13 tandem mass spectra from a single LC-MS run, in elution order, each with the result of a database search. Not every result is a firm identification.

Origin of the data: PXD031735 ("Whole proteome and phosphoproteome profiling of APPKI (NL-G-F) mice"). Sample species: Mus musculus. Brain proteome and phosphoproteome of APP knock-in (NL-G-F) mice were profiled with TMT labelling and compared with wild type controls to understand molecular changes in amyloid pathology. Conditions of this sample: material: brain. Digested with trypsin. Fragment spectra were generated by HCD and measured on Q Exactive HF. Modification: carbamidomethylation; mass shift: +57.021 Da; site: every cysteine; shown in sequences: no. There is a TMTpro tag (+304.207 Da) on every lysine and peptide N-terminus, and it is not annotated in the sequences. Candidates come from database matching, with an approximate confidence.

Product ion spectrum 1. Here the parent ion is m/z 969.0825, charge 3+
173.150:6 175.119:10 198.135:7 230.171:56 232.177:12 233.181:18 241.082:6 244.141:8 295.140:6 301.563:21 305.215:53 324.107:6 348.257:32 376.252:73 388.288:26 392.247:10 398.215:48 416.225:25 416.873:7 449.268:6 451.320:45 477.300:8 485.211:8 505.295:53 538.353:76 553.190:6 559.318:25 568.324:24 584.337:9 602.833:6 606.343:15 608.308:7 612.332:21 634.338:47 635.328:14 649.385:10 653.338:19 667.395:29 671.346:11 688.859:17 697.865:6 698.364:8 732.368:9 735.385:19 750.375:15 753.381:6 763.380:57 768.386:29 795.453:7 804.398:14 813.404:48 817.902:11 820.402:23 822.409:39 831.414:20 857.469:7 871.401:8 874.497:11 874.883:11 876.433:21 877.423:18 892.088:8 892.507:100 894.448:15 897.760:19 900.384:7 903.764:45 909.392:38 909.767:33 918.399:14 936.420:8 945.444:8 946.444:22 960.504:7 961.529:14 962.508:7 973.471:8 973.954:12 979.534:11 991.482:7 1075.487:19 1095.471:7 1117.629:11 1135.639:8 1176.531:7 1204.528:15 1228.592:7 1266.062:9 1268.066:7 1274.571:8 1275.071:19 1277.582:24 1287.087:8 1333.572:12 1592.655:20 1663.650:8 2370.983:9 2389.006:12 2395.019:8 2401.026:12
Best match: AEEEGGS[Phospho]EEEGSDRS[Phospho]PQESK
Est. probability: 0.98
Calculated mass: 2904.2196 Da | Intensity explained: 47%
Peak identities:
892.507,y5
538.353,y2
376.252,b1
763.380,b4
305.215,intact tag
505.295,b2
634.338,b3
451.320,y1
348.257,a1
667.395,y3
559.318,y7-98^2
820.402,b5
946.444,b7-98
1592.655,b13-98
1075.487,b8-98
735.385,a4
877.423,b6
688.859,y10-98^2
606.343,a3
1204.528,b9-98
961.529,y6-98
1333.572,b10-98
817.902,y12-98^2
874.883,b14-98^2
874.497,y5-18
1117.629,y7-98
649.385,y3-18
936.420,p-98^3
477.300,a2
608.308,y7^2
795.453,y4
324.107,int. RS[Phospho]
753.381,y11-98^2

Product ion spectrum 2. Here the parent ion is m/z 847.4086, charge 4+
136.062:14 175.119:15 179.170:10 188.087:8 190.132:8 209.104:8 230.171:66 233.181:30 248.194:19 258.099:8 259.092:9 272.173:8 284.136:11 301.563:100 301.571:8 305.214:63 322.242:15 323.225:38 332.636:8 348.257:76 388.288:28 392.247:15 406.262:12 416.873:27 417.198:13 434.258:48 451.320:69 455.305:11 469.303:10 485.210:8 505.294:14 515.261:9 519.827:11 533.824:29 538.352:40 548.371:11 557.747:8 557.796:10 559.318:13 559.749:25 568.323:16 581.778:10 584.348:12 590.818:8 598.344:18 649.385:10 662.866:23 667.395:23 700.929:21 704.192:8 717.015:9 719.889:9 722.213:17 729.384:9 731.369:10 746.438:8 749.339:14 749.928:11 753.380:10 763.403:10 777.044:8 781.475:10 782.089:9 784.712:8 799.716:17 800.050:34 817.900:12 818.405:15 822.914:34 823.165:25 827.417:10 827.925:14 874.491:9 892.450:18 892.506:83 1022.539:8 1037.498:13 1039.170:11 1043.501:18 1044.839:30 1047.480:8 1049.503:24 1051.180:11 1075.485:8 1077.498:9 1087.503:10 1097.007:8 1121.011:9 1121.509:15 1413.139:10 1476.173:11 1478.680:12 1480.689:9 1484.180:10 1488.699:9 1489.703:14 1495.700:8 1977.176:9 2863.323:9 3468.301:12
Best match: EKAEEEGGSEEEGSDRS[Phospho]PQESK
Est. probability: 0.70
Lower-ranked matches: EKAEEEGGSEEEGS[Phospho]DRSPQESK (0.25)
Peak identities, taking the likeliest candidate:
892.506,y5
451.320,y1
305.214,intact tag
434.258,b1
538.352,y2
822.914,p-98^4
533.824,b4^2
823.165,p-98^4 M+1
662.866,b6^2
667.395,y3
598.344,b5^2
892.450,b11^2
818.405,y12-98^2 M+1
827.925,b10^2
559.318,y7-98^2
817.900,y12-98^2
406.262,a1
469.303,b3^2
763.403,b9^2
753.380,y11-98^2
649.385,y3-18
719.889,b8^2
874.491,y5-18
1077.498,b15-18^2
1047.480,y17-98^2

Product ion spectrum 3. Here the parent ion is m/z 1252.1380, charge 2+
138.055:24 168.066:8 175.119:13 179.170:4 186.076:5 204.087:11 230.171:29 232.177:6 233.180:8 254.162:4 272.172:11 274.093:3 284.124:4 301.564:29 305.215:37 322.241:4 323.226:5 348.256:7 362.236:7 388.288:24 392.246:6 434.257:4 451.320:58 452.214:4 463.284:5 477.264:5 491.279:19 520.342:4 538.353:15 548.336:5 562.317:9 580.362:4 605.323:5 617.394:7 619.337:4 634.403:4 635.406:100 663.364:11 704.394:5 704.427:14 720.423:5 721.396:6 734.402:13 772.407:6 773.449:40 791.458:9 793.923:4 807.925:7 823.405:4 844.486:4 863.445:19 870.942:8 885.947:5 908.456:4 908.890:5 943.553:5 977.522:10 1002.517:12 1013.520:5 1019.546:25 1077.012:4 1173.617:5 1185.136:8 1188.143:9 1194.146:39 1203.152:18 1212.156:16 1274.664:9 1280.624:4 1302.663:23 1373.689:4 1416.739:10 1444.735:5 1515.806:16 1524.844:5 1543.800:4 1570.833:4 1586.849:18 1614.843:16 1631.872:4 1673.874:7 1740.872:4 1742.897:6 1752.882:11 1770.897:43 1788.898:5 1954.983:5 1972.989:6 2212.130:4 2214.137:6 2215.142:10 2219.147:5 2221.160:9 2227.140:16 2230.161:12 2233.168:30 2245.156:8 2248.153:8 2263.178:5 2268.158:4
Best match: GEATAERPGEAAVASS[Phospho]PSK
Est. probability: 0.98
Calculated mass: 2502.2612 Da | Intensity explained: 49%
Peak identities:
635.406,y3
451.320,y1
1770.897,b16-98
305.215,intact tag
1019.546,b7
1302.663,b10
491.279,b2
863.445,b6
1586.849,a14
1203.152,p-98^2
1515.806,a13
1614.843,b14
538.353,y2
704.427,y4-98
734.402,b5
1002.517,b7-17
663.364,b4
1416.739,a12
791.458,y5-98
1274.664,a10
562.317,b3
617.394,y3-18
807.925,b14^2
362.236,b1
772.407,b13^2
1444.735,b12
1954.983,b18-98
1173.617,b9
463.284,a2
885.947,b16-98^2
1543.800,b13
1373.689,b11
284.124,int. PGE
520.342,y2-18
254.162,int. RP

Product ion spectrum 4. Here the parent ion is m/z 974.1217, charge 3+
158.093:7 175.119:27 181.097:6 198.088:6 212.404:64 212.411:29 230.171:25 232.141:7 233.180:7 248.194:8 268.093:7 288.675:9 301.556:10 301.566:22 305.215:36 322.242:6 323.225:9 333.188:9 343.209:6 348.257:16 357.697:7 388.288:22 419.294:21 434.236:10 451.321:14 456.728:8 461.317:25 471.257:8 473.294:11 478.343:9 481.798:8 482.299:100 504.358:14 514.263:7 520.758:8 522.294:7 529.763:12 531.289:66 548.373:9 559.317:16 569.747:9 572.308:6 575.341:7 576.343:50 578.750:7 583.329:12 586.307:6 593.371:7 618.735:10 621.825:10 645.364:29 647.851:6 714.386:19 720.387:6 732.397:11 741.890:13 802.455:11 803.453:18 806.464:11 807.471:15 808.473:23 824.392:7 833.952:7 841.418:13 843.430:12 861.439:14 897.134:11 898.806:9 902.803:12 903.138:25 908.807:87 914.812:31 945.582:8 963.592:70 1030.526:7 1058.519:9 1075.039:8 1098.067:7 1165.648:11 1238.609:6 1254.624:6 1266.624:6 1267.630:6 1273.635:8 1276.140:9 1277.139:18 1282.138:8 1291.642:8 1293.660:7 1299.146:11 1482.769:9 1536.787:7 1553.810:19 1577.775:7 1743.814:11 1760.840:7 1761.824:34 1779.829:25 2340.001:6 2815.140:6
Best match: RDS[Phospho]SES[Phospho]QLASTESDKPTTGR
Est. probability: 0.50
Lower-ranked matches: RDSS[Phospho]ES[Phospho]QLASTESDKPTTGR (0.50)
Peak identities, taking the likeliest candidate:
482.299,y6^2
963.592,y6
531.289,y5
576.343,b2
305.215,intact tag
645.364,b3-98
175.119,y1
461.317,b1
1553.810,y12
559.317,b2-17
861.439,b5-98
741.890,y11^2
583.329,y8^2
732.397,b4-98
1165.648,y8
473.294,y6-18^2
434.236,y4
618.735,b7-18^2
288.675,b2^2
1482.769,y11
333.188,y3
945.582,y6-18
514.263,y5-17
232.141,y2
833.952,y13^2
158.093,y1-17
578.750,b7-98^2
1536.787,y12-17
647.851,y9^2

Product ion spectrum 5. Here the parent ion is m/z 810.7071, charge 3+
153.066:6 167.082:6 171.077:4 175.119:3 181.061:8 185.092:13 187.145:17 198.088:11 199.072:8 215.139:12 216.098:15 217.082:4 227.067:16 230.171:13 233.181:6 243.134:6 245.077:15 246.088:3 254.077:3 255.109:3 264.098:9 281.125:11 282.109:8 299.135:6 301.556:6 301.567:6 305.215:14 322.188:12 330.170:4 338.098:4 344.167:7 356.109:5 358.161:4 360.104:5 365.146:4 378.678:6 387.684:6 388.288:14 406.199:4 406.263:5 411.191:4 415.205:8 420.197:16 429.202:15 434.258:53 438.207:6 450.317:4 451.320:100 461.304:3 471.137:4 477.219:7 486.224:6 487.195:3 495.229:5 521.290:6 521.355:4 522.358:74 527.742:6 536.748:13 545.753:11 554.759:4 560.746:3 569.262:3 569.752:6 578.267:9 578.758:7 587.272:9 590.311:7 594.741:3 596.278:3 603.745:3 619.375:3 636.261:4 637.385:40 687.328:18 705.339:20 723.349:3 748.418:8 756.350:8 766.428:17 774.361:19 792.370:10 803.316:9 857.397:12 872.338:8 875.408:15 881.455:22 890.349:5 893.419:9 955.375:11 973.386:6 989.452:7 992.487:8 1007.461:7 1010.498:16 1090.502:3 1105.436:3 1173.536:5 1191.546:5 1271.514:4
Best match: ESS[Phospho]DSTNTTIEDEDAK
Est. probability: 0.90
Calculated mass: 2429.0980 Da | Intensity explained: 54%
Peak identities:
451.320,y1
522.358,y2
434.258,b1
637.385,y3
881.455,y5
705.339,b4-98
187.145,int. TI-28
766.428,y4
227.067,int. ED-18
1010.498,y6
216.098,int. TN
245.077,int. ED
305.215,intact tag
215.139,int. TI
198.088,int. TN-18
792.370,b5-98
803.316,b4
893.419,b6-98
748.418,y4-18
992.487,y6-18
872.338,b5-18
1007.461,b7-98
590.311,b3-98
973.386,b6-18
521.290,b2
243.134,int. IE
890.349,b5
360.104,int. DED
406.263,a1
358.161,int. IED
217.082,int. ED-28
1105.436,b7
619.375,y3-18

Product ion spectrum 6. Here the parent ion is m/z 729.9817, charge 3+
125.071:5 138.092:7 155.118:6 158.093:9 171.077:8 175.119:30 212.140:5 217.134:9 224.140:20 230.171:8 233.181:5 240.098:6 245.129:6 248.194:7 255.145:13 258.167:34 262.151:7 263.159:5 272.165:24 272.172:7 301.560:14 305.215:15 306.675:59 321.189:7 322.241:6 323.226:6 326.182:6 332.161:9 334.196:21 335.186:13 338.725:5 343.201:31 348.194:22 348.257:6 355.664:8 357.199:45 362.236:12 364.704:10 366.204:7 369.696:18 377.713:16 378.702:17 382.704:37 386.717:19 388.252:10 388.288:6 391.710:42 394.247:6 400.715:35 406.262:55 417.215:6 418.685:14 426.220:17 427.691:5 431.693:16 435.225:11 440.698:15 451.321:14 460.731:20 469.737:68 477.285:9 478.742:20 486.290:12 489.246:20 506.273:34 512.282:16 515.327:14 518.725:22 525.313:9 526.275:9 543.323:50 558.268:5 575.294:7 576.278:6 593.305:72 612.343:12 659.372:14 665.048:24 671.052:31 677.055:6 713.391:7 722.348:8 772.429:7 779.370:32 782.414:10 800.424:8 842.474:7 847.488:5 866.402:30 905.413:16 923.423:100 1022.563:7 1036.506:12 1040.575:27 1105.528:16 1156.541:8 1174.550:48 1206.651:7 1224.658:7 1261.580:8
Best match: THS[Phospho]TSSS[Phospho]IGSGESPFSR
Est. probability: 0.80
Lower-ranked matches: THS[Phospho]TSS[Phospho]SIGSGESPFSR (0.15)
Peak identities, taking the likeliest candidate:
923.423,y9
593.305,y5
306.675,b3-98^2
406.262,b1
543.323,b2
357.199,b4-98^2
400.715,b5-98^2
506.273,y4
779.370,y7
866.402,y8
175.119,y1
272.165,b2^2
489.246,y4-17
1105.528,y11-98
905.413,y9-18
305.215,intact tag
440.698,b5-18^2
515.327,a2
612.343,b3-98
1036.506,y10
158.093,y1-17
217.134,int. PF-28
332.161,int. SPF
525.313,b2-18
800.424,b5-98
722.348,y6
355.664,b3^2
575.294,y5-18
713.391,b4-98
262.151,y2
245.129,int. PF
576.278,y5-17
263.159,b2-18^2

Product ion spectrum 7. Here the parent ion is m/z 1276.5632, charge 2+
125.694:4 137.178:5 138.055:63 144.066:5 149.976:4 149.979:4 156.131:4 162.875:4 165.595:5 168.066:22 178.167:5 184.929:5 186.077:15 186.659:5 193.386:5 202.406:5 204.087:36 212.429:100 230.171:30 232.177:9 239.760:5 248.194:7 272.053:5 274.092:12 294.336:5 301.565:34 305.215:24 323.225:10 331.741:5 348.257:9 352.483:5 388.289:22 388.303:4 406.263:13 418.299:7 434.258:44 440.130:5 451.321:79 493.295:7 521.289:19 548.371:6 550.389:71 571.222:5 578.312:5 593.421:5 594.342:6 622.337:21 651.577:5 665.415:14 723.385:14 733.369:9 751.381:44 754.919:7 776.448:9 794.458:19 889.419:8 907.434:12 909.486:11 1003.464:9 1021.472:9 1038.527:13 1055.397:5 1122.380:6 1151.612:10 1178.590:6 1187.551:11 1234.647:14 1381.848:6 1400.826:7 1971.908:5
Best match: ESTES[Phospho]SNTT[Phospho]IEDEDVK
Est. probability: 0.40
Lower-ranked matches: ESTESS[Phospho]NTT[Phospho]IEDEDVK (0.40); ESTESSNT[Phospho]T[Phospho]IEDEDVK (0.10)
Peak identities, taking the likeliest candidate:
451.321,y1
550.389,y2
751.381,b4
434.258,b1
305.215,intact tag
622.337,b3
794.458,y4
521.289,b2
723.385,a4
1234.647,y8-98
665.415,y3
406.263,a1
1038.527,y6
907.434,b6-98
909.486,y5
1151.612,y7
776.448,y4-18
1021.472,b7-98
733.369,b4-18
493.295,a2
594.342,a3

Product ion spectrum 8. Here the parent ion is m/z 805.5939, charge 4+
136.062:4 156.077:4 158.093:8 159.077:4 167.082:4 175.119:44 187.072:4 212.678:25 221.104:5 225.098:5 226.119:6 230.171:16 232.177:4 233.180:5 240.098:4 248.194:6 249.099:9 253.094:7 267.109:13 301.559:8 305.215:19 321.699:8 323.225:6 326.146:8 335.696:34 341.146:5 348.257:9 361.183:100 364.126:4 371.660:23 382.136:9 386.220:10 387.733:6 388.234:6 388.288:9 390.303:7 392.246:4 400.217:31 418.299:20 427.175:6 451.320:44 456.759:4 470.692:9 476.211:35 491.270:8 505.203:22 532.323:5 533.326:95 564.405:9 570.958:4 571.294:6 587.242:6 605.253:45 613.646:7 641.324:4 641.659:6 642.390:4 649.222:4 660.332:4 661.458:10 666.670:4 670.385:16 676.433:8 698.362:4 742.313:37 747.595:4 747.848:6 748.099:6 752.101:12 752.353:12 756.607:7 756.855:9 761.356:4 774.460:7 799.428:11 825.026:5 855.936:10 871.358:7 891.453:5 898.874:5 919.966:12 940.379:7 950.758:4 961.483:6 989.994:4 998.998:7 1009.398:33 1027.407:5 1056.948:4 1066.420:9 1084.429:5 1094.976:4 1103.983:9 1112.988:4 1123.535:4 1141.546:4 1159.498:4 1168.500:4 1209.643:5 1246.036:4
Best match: LDHELS[Phospho]LDRESEAGTGSS[Phospho]EHEDGER
Est. probability: 0.90
Calculated mass: 3218.3363 Da | Intensity explained: 59%
Peak identities:
361.183,y3
533.326,b2
605.253,y5
175.119,y1
742.313,y6
476.211,y4
335.696,b3^2
400.217,b4^2
371.660,y6^2
418.299,b1
305.215,intact tag
670.385,b3
267.109,int. HE
919.966,b14-98^2
799.428,b4
855.936,b12-98^2
249.099,int. HE-18
470.692,y8-98^2
382.136,int. DHE
158.093,y1-17
491.270,b6-98^2
253.094,int. DH
390.303,a1
998.998,b16-98^2
871.358,y7
940.379,y8-98
587.242,y5-18
427.175,y7-18^2
891.453,b13-98^2
225.098,int. DH-28
1084.429,y10-98
1027.407,y9-98
1209.643,b8-98
159.077,int. GT
642.390,a3
456.759,b5^2
364.126,int. DHE-18
187.072,int. GE

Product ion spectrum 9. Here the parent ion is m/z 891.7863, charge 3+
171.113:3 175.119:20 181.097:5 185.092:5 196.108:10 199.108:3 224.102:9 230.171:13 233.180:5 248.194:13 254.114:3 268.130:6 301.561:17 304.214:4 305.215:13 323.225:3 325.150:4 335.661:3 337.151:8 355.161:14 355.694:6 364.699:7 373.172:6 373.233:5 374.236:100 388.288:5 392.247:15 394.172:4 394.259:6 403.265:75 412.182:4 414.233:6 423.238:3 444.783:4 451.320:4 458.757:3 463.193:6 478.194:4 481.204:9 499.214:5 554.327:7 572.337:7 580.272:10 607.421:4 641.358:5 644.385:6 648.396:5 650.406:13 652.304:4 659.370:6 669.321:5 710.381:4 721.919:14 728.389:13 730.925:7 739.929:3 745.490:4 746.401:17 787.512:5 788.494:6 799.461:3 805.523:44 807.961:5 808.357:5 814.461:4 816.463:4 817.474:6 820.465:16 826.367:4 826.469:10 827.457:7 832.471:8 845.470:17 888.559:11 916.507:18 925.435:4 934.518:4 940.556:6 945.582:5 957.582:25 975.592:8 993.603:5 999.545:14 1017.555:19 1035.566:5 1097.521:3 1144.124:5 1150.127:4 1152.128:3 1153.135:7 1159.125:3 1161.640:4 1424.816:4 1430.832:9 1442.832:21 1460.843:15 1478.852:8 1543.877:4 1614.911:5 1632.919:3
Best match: S[Phospho]PTSSVATPSSTIST[Phospho]PTKR
Est. probability: 0.70
Lower-ranked matches: SPT[Phospho]SSVATPSSTIST[Phospho]PTKR (0.10)
Peak identities, taking the likeliest candidate:
403.265,y4^2
805.523,y4
175.119,y1
1017.555,b8-98
916.507,b7-98
746.401,b5-98
845.470,b6-98
1460.843,y11-98
305.215,intact tag
888.559,y5-98
975.592,y6-98
730.925,y11-98^2
572.337,b3-98
373.172,int. PTSS
659.370,b4-98
788.494,y4-17
394.259,y4-18^2
787.512,y4-18
652.304,b3-18
444.783,y5-98^2
304.214,y2^2
925.435,b6-18
607.421,y2
826.367,b5-18
1097.521,b8-18
1632.919,y13-98

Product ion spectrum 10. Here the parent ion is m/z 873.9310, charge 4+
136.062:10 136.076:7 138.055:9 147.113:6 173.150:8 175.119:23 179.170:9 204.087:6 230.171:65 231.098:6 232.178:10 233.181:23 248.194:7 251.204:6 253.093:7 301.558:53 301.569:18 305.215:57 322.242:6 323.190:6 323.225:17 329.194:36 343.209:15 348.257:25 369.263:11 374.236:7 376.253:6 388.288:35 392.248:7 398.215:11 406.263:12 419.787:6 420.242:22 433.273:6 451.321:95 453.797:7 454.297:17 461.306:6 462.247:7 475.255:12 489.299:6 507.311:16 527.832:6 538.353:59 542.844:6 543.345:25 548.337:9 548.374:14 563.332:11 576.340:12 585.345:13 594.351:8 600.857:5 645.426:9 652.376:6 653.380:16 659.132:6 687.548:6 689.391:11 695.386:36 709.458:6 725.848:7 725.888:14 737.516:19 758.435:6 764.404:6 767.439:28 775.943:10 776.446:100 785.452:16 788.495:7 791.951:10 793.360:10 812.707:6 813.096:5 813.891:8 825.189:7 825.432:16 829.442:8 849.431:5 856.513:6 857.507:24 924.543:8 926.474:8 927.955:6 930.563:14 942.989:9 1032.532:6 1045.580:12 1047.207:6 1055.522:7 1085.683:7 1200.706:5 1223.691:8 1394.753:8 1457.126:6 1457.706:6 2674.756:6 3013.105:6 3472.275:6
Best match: KTS[Phospho]FDENDS[Phospho]EELEDKDSK
Est. probability: 0.95
Calculated mass: 3491.6740 Da | Intensity explained: 25%
Peak identities:
451.321,y1
538.353,y2
305.215,intact tag
543.345,y4^2
737.516,b1
454.297,b3-98^2
653.380,y3
585.345,b5-98^2
369.263,b1^2
942.989,y11-98^2
1085.683,y4
764.404,b8-98^2
419.787,b2^2
527.832,b4-98^2
600.857,y5^2
1200.706,y5
849.431,p-98^4

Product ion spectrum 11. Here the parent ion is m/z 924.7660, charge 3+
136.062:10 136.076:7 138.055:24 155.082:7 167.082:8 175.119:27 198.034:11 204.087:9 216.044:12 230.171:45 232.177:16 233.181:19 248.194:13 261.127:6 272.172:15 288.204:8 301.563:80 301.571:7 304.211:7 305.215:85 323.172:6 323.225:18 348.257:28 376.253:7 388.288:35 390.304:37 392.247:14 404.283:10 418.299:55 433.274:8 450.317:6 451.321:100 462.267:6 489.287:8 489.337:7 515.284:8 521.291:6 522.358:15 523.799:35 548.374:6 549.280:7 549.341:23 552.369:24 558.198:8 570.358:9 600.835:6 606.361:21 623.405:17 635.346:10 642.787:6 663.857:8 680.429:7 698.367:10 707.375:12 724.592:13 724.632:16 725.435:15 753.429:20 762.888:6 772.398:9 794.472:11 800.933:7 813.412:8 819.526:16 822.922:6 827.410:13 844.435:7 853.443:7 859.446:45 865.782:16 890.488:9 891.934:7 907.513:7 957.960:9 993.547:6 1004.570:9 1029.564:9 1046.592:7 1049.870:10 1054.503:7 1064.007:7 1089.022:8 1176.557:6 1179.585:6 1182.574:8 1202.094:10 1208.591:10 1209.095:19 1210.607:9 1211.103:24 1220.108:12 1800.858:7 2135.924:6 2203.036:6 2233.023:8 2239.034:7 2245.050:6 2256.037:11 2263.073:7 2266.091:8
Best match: IMGFHRPGS[Phospho]GS[Phospho]EEENQTK
Est. probability: 0.98
Calculated mass: 2771.2636 Da | Intensity explained: 33%
Peak identities:
451.321,y1
305.215,intact tag
418.299,b1
390.304,a1
523.799,b6^2
552.369,y2
549.341,b2
606.361,b3
753.429,b4
725.435,a4
794.472,y4
635.346,b9-98^2
890.488,b5
1029.564,b6-17
663.857,b10-98^2
515.284,b6-17^2
1046.592,b6
680.429,y3
600.835,b8^2

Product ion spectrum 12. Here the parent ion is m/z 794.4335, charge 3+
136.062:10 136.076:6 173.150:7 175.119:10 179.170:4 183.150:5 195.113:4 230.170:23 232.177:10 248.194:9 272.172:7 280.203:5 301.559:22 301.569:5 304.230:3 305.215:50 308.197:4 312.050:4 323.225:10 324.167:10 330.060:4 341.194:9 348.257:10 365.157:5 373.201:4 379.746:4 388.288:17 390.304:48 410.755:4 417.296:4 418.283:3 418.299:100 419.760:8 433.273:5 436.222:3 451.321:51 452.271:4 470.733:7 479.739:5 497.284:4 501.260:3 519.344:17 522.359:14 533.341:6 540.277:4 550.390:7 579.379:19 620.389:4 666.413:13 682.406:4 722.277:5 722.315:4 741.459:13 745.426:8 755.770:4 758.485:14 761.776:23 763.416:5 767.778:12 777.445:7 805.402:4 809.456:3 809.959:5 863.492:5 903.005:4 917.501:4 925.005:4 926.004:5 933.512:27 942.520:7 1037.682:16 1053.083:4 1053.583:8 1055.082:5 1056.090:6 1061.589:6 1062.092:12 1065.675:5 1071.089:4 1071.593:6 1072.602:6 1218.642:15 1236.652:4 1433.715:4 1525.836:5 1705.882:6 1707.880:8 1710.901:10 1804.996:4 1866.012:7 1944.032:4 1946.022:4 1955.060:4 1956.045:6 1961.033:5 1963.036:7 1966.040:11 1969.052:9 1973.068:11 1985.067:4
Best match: LPSRPPLPGSGGS[Phospho]QSGAK
Est. probability: 0.98
Calculated mass: 2380.2761 Da | Intensity explained: 51%
Peak identities:
418.299,b1
451.321,y1
305.215,intact tag
390.304,a1
933.512,y17-98^2
761.776,p-98^3
579.379,y3
1037.682,a7
1218.642,y11-98
522.359,y2
758.485,b4
741.459,b4-17
666.413,y4
341.194,int. PSR
419.760,b5-17^2
745.426,b13-98^2
1866.012,y17-98
777.445,y5-17
533.341,b7^2
1065.675,b7
1525.836,y14-98
763.416,y14-98^2
809.959,b14-98^2 M+1
863.492,y6-98
308.197,int. PPL
682.406,b11^2
379.746,b4^2
195.113,int. PP
809.456,b14-98^2

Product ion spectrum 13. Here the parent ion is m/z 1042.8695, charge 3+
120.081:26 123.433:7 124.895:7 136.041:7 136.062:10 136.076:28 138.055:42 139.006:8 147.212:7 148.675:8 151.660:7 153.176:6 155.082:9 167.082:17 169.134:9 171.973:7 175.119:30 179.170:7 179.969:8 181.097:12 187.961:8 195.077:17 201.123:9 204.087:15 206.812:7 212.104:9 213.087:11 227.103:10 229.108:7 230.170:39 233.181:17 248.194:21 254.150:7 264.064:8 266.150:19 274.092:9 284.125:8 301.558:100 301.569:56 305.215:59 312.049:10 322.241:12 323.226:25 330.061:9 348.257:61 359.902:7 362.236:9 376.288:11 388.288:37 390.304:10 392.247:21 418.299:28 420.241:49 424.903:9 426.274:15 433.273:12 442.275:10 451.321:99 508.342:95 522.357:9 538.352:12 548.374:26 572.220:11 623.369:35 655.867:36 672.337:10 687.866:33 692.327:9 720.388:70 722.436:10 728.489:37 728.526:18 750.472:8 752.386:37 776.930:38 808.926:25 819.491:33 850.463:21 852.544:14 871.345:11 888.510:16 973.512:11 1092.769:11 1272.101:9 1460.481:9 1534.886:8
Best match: DKPM[Oxidation]YDEIFYTLS[Phospho]PVDGK
Est. probability: 0.90
Calculated mass: 3125.5854 Da | Intensity explained: 32%
Peak identities:
451.321,y1
508.342,y2
305.215,intact tag
420.241,b1
752.386,b7^2
623.369,y3
687.866,b6^2
819.491,y5
136.076,Y immonium
120.081,F immonium
808.926,b8^2
392.247,a1
888.510,y6-98
852.544,b2
722.436,y4